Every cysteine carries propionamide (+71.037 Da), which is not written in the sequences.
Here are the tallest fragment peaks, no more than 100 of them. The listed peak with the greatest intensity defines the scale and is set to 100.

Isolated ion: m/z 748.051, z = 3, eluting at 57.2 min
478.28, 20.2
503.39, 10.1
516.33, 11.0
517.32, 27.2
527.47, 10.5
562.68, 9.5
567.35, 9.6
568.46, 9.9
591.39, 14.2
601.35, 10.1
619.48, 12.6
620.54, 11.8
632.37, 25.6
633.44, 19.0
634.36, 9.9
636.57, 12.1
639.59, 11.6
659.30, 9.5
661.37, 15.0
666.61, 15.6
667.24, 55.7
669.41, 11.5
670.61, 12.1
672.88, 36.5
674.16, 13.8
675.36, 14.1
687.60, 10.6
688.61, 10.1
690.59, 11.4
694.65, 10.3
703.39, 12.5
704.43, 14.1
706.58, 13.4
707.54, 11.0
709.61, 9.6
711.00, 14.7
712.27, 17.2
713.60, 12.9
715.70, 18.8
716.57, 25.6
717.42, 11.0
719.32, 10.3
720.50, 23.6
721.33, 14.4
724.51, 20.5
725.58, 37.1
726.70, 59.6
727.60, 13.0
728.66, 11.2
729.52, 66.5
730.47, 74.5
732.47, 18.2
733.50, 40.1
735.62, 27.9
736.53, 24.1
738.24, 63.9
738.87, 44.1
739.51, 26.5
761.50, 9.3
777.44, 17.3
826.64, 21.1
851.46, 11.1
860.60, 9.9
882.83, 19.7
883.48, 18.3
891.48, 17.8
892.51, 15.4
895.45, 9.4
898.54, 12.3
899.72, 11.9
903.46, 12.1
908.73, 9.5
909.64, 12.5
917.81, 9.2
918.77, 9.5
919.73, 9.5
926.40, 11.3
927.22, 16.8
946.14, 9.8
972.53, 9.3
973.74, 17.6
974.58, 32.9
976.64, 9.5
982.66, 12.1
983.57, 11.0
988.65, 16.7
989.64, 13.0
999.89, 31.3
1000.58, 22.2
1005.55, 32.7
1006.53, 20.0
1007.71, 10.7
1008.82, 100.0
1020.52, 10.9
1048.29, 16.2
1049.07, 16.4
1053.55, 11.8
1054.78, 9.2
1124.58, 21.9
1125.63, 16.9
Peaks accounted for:
478.28 y4
527.47 b10 2+
567.35 b5
591.39 y5
619.48 b12 2+
720.50 y6
721.33 y6 iso1
733.50 b14 2+
777.44 y7
826.64 b16 2+
891.48 y8
1005.55 y9
1006.53 y9 iso1
1008.82 y19 2+
1053.55 b10
1124.58 b11
1125.63 b11 iso1
Peptide call: IIPNEASQEAALNNGEISLMK
Match probability: 99%
Alternative assignments: none found
Chemical formula: C95H160N26O34S
Calculated mass: 2241.1311 Da
Explained intensity: 21%
Cleavages seen: 10 of 20
Precursor neutral mass: 2241.131 Da

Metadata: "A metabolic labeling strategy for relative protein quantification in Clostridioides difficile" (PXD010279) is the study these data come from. The sample analysed here came from Clostridioides difficile 630. The sample: strain: 630Δerm; material: cells; extract: cytosolic protein fraction; medium: brain heart infusion (BHI) complex medium; time: late exponential phase; internal standard: 15N-labelled cells grown on 15N-CDCM. The proteins were cleaved with trypsin. Data were collected with CID fragmentation on LTQ Orbitrap Velos. Expect fragment mass errors of up to 0.5 m/z.